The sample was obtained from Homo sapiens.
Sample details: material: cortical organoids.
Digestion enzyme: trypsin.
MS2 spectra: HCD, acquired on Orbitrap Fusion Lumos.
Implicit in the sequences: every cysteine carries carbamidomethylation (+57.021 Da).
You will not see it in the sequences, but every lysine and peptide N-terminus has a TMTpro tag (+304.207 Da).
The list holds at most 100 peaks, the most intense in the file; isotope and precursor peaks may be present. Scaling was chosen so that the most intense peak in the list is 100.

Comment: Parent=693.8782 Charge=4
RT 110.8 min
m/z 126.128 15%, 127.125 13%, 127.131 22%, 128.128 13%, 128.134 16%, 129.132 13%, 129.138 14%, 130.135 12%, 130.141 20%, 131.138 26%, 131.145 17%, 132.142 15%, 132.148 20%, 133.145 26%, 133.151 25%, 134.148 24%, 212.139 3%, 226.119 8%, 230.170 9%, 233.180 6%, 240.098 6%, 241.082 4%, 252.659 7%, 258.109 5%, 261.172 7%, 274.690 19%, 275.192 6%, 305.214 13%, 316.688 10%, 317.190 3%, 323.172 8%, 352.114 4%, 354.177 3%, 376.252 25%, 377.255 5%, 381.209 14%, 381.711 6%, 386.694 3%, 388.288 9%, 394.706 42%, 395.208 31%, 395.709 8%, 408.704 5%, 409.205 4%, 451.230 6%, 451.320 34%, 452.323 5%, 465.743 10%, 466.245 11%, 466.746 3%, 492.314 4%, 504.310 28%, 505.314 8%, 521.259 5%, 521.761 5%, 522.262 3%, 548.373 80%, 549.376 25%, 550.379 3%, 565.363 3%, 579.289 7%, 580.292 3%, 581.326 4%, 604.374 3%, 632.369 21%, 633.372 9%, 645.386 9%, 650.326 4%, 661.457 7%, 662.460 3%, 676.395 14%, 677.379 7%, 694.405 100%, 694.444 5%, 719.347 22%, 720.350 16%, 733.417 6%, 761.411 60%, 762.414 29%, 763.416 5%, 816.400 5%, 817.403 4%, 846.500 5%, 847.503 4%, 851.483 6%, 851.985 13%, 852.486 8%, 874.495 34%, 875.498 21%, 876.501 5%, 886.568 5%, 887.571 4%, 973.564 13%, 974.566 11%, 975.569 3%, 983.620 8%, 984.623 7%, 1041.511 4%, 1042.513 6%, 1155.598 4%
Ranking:
- AQQELVPPQQQAS(ph)PPQLPK (confidence 99%)
PTMs: phosphorylation on S13
Elemental formula: C108[13C]14H201N28[15N]4O38P
Calculated monoisotopic mass: 2771.4868 Da
Mass error: -1.1 ppm
Intensity explained: 66%
Observed mass: 2771.484 Da
Fragment assignments: 126.13 (reporter) | 127.13 (reporter) | 127.13 (reporter) | 128.13 (reporter) | 128.13 (reporter) | 129.13 (reporter) | 129.14 (reporter) | 130.14 (reporter) | 130.14 (reporter) | 131.14 (reporter) | 131.15 (reporter) | 132.14 (reporter) | 132.15 (reporter) | 133.15 (reporter) | 133.15 (reporter) | 134.15 (reporter) | 226.12 (internal PQ) | 240.10 (internal QE-H2O) | 258.11 (internal QE) | 274.69 (y(2) 2+) | 275.19 (y(2) 2+ isotope) | 305.21 (cleaved tag) | 323.17 (internal PPQ) | 354.18 (internal PQQ) | 376.25 (b(1)) | 377.26 (b(1) isotope) | 451.23 (internal PPQQ) | 451.32 (y(1)) | 452.32 (y(1) isotope) | 492.31 (y(6) 2+) | 504.31 (b(2)) | 505.31 (b(2) isotope) | 548.37 (y(2)) | 549.38 (y(2) isotope) | 550.38 (y(2) 2nd isotope) | 579.29 (internal PPQQQ) | 580.29 (internal PPQQQ isotope) | 604.37 (a(3)) | 632.37 (b(3)) | 633.37 (b(3) isotope) | 650.33 (internal PPQQQA) | 661.46 (y(3)) | 662.46 (y(3) isotope) | 733.42 (a(4)) | 761.41 (b(4)) | 762.41 (b(4) isotope) | 763.42 (b(4) 2nd isotope) | 846.50 (a(5)) | 847.50 (a(5) isotope) | 851.48 (y(13)-H3PO4 2+) | 874.50 (b(5)) | 875.50 (b(5) isotope) | 876.50 (b(5) 2nd isotope) | 886.57 (y(5)) | 887.57 (y(5) isotope) | 973.56 (b(6)) | 974.57 (b(6) isotope) | 975.57 (b(6) 2nd isotope) | 983.62 (y(6)) | 984.62 (y(6) isotope)